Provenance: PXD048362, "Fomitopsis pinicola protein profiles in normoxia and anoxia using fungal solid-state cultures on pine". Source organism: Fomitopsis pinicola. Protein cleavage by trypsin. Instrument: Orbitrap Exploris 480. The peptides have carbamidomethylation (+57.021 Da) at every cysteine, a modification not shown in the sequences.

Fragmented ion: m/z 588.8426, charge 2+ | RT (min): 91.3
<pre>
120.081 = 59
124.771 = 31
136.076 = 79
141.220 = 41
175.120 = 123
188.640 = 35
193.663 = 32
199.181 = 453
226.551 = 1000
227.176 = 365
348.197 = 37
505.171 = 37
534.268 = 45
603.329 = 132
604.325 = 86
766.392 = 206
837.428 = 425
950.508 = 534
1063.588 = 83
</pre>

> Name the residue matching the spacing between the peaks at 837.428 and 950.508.
Taking the difference yields 113.080, in agreement with leucine or isoleucine (L/I), residue mass 113.084.

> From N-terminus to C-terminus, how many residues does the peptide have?
The peptide is 9 residues long.

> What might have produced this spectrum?
LLLAYWLER (confidence 99%)

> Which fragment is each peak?
y7 = 950.508, a2 = 199.181, y6 = 837.428, b2 = 227.176, y5 = 766.392, y4 = 603.329, y1 = 175.120, y8 = 1063.588, immonium Y = 136.076